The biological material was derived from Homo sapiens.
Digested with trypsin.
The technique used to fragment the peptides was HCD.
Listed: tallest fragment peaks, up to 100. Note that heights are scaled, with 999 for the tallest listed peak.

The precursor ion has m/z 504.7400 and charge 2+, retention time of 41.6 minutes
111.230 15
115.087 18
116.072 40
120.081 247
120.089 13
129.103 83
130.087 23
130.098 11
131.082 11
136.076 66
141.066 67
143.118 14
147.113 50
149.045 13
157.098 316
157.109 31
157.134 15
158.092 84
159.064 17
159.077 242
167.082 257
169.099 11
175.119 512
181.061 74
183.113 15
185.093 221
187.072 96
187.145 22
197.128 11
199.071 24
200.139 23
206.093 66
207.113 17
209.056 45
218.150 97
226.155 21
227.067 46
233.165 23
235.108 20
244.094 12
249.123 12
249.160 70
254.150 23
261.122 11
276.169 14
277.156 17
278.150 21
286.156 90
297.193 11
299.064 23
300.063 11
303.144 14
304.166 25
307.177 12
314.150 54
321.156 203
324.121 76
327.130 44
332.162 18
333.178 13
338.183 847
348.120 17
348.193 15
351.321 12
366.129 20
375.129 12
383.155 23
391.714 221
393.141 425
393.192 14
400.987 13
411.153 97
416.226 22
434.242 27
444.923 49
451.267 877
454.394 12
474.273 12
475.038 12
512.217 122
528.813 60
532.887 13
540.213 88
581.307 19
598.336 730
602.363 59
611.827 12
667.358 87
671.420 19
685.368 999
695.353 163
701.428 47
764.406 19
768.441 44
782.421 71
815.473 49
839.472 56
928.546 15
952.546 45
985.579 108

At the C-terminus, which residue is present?
Arginine (R)

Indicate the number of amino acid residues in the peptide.
It has 8 residues.

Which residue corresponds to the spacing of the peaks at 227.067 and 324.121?
Gap: 97.054 | Match: proline (P) | Residue mass: 97.053

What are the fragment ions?
175.12 is y1 +R, 338.18 is y2 +Y, 451.27 is y3 +L, 598.34 is y4 +F, 685.37 is y5 +S, 782.42 is y6 +P, 391.71 is y6++, 227.07 is b2 +(-17.03)-QD, 324.12 is b3 +P, 411.15 is b4 +S, 157.11 is y1-H2O, 158.09 is y1-NH3, 321.16 is y2-NH3, 434.24 is y3-NH3, 581.31 is y4-NH3, 667.36 is y5-H2O, 764.41 is y6-H2O, 209.06 is b2-H2O, 393.14 is b4-H2O, 540.21 is b5-H2O, 199.07 is a2, 383.16 is a4, 157.10 is internal PS-CO, 167.08 is internal PS-H2O, 185.09 is internal PS, 207.11 is internal SF-CO, 235.11 is internal SF, 249.16 is internal LY-CO, 277.16 is internal LY, 314.15 is internal PSF-H2O, 332.16 is internal PSF, 348.19 is internal SFL, 120.08 is imm. F, 136.08 is imm. Y

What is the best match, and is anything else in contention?
(-17.03)-QDPSFLYR
Confidence in the match: high, 90%
Could also be: none in contention

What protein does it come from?
AP-5 complex subunit zeta-1 (AP5Z1, O43299), residues 338 to 345.

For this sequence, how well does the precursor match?
The calculated value is m/z 504.7429, and the resulting error is -5.7 ppm.

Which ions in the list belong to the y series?
y1, y2, y3, y4, y5 and y6.